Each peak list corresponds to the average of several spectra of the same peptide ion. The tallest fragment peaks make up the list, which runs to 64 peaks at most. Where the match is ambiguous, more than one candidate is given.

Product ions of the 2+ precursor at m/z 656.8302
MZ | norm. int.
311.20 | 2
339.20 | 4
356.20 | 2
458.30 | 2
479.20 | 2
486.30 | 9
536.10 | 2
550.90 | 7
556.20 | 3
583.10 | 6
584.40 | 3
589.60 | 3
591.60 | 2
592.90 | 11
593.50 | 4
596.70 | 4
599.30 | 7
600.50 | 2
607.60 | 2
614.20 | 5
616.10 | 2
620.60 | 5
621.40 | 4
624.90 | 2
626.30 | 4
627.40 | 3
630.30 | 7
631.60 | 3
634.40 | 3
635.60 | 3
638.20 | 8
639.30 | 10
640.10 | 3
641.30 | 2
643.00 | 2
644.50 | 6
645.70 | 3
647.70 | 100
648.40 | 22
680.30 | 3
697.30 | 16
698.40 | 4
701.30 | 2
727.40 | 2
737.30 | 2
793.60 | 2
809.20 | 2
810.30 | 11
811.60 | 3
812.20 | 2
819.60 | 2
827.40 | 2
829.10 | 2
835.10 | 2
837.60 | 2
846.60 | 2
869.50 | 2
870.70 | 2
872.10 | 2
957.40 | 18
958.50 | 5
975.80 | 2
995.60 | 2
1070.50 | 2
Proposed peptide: QNIFLNDFSSK (prob. 99%)
Modified residues: none
Chemical formula: C59H89N15O19
Theoretical neutral mass: 1311.6459 Da
Explained intensity: 54%
Bonds covered: 6 of 10
From protein: Ubiquitin carboxyl-terminal hydrolase mug105 (mug105, O13979)
Location: 223-233
Species: Schizosaccharomyces pombe
Order not fixed by the main ion series: D7-K11
What each peak is: 583.10 y(5), 697.30 y(6), 810.30 y(7), 957.40 y(8), 1070.50 y(9), 592.90 y(10) 2+, 356.20 b(3), 680.30 y(6)-NH3, 339.20 b(3)-NH3, 486.30 b(4)-NH3, 599.30 b(5)-NH3, 827.40 b(7)-H2O, 647.70 prec-H2O 2+, 698.40 y(6) M+1, 958.50 y(8) M+1

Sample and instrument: The sample was sourced from Schizosaccharomyces pombe. How were the ions fragmented? By CID. The fragment scans are low resolution (about ±0.5 m/z).